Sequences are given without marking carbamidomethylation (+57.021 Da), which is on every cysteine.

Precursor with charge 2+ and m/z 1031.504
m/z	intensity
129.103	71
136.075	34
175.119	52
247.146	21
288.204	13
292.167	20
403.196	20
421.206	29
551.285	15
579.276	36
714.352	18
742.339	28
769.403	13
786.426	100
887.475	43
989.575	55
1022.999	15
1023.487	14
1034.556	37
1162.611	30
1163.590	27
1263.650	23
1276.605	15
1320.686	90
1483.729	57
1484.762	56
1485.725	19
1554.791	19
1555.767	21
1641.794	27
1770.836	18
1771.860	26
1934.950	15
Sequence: KYESAYGTQFTPCQLLR
Match confidence: secure, 99%
Protein's organism: Rattus norvegicus
Precursor neutral mass: 2060.993 Da
Explained peaks: 175.119 = y1+, 288.204 = y2+, 786.426 = y6+, 887.475 = y7+, 1034.556 = y8+, 1162.611 = y9+, 1263.650 = y10+, 1320.686 = y11+, 1483.729 = y12+, 1554.791 = y13+, 1641.794 = y14+, 1770.836 = y15+, 292.167 = b2+, 421.206 = b3+, 579.276 = b5+, 742.339 = b6+, 1276.605 = b11+, 769.403 = y6-NH3+, 403.196 = b3-H2O+, 551.285 = a5+, 1022.999 = prec-NH3++, 136.075 = immonium Y

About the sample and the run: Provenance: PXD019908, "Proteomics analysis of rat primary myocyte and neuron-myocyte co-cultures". Material from Rattus norvegicus was analysed. Sample conditions: material: neonatal cardiomyocyte and sympathetic neuron co-culture cells; treatment: co-culture with sympathetic stellate neurons. Proteolytic enzyme: trypsin. The data come from Q Exactive.